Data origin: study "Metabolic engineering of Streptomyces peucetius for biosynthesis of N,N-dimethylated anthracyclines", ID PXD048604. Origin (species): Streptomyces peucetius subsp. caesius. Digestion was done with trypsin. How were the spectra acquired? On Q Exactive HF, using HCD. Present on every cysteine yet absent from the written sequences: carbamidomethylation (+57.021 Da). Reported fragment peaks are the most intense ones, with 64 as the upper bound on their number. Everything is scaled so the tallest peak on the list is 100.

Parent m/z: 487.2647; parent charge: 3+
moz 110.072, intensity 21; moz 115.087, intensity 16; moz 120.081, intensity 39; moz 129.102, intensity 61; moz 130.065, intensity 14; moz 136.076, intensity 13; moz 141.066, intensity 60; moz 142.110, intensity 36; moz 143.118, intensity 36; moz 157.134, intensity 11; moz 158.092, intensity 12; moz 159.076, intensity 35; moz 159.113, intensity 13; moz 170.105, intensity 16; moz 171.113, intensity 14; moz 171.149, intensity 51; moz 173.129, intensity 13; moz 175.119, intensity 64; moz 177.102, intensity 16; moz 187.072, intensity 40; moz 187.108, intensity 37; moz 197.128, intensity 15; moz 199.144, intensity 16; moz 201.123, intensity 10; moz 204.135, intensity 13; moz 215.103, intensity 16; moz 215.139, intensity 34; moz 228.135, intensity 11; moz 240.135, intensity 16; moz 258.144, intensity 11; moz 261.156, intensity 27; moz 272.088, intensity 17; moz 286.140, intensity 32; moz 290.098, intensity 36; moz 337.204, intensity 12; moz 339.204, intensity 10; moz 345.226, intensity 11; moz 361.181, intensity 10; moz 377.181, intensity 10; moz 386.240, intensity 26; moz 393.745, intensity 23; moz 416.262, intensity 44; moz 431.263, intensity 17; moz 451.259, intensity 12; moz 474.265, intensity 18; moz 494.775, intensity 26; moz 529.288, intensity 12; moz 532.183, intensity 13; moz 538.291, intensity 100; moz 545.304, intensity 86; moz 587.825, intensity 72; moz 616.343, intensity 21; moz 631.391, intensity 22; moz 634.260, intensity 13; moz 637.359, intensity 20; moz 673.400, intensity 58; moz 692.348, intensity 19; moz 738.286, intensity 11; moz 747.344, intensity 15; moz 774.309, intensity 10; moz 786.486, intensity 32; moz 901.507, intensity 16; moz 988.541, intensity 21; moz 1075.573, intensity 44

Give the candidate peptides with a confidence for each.
ADVVSSDLKEAGLR
Match confidence: 0.99
Alternative assignments: none in contention

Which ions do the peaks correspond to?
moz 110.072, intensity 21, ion ?; moz 115.087, intensity 16, ion ?; moz 120.081, intensity 39, ion ?; moz 129.102, intensity 61, ion ?; moz 130.065, intensity 14, ion ?; moz 136.076, intensity 13, ion ?; moz 141.066, intensity 60, ion ?; moz 142.110, intensity 36, ion ?; moz 143.118, intensity 36, ion internal GL-CO; moz 157.134, intensity 11, ion ?; moz 158.092, intensity 12, ion y1-NH3; moz 159.076, intensity 35, ion a2; moz 159.113, intensity 13, ion internal VS-CO; moz 170.105, intensity 16, ion ?; moz 171.113, intensity 14, ion internal GL; moz 171.149, intensity 51, ion internal VV-CO; moz 173.129, intensity 13, ion ?; moz 175.119, intensity 64, ion y1; moz 177.102, intensity 16, ion ?; moz 187.072, intensity 40, ion b2; moz 187.108, intensity 37, ion internal VS; moz 197.128, intensity 15, ion ?; moz 199.144, intensity 16, ion internal VV; moz 201.123, intensity 10, ion ?; moz 204.135, intensity 13, ion ?; moz 215.103, intensity 16, ion internal DV; moz 215.139, intensity 34, ion ?; moz 228.135, intensity 11, ion ?; moz 240.135, intensity 16, ion ?; moz 258.144, intensity 11, ion a3; moz 261.156, intensity 27, ion ?; moz 272.088, intensity 17, ion internal SSD-H2O; moz 286.140, intensity 32, ion b3; moz 290.098, intensity 36, ion internal SSD; moz 337.204, intensity 12, ion y6++; moz 339.204, intensity 10, ion ?; moz 345.226, intensity 11, ion y3; moz 361.181, intensity 10, ion ?; moz 377.181, intensity 10, ion ?; moz 386.240, intensity 26, ion ?; moz 393.745, intensity 23, ion y7++; moz 416.262, intensity 44, ion y4; moz 431.263, intensity 17, ion ?; moz 451.259, intensity 12, ion y8++; moz 474.265, intensity 18, ion ?; moz 494.775, intensity 26, ion y9++; moz 529.288, intensity 12, ion y10-H2O++; moz 532.183, intensity 13, ion ?; moz 538.291, intensity 100, ion y10++; moz 545.304, intensity 86, ion y5; moz 587.825, intensity 72, ion y11++; moz 616.343, intensity 21, ion ?; moz 631.391, intensity 22, ion ?; moz 634.260, intensity 13, ion ?; moz 637.359, intensity 20, ion y12++; moz 673.400, intensity 58, ion y6; moz 692.348, intensity 19, ion ?; moz 738.286, intensity 11, ion ?; moz 747.344, intensity 15, ion ?; moz 774.309, intensity 10, ion ?; moz 786.486, intensity 32, ion y7; moz 901.507, intensity 16, ion y8; moz 988.541, intensity 21, ion y9; moz 1075.573, intensity 44, ion y10